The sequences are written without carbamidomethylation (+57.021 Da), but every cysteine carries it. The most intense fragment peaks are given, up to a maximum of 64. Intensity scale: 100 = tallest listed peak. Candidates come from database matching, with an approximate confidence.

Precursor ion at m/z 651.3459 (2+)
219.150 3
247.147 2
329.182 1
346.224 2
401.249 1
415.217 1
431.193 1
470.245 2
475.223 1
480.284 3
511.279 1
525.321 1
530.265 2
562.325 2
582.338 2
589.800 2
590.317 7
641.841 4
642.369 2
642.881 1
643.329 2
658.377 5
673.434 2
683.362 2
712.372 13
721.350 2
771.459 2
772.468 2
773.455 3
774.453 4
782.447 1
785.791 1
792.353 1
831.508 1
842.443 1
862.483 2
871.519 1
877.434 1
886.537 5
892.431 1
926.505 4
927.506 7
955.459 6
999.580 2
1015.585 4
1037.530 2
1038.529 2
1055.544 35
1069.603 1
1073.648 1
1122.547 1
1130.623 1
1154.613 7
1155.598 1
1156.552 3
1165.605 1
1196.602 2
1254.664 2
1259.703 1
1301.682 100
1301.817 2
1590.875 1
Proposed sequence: FVEK[+86.0368]MTSFVK
Estimated probability: 90%
Alternative assignments: n/a
Mods: hydroxyisobutyrylation on K4
Chemical formula: C61H96N12O17S
Calculated mass: 1300.6737 Da
Precursor mass error: +2.7 ppm
Bond coverage: 7 of 9
Protein match: Protein diaphanous homolog 1 (Diaph1, O08808)
Position in protein: 1069-1078
Organism: Mus musculus
Neutral mass: 1300.677 Da
Order not shown by the fragments: S7-V9
Annotation: a2 (219.15) | b2 (247.15) | int(EK[+86.0368]M) (475.22) | y4 (480.28) | a4 (562.33) | b4 (590.32) | y6 (712.37) | b5 (721.35) | y7 (926.51) | y8-H2O (1037.53) | y8-NH3 (1038.53) | y8 (1055.54) | y9 (1154.61) | b9 (1155.60) | p (1301.68)

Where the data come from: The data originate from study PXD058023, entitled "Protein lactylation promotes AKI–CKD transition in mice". Species of origin: Mus musculus. Experimental condition: material: kidney. The proteins had been digested by trypsin. The peptides were measured on timsTOF Pro. Fragment m/z values are singly charged equivalents where a charge could be assigned, and as recorded otherwise.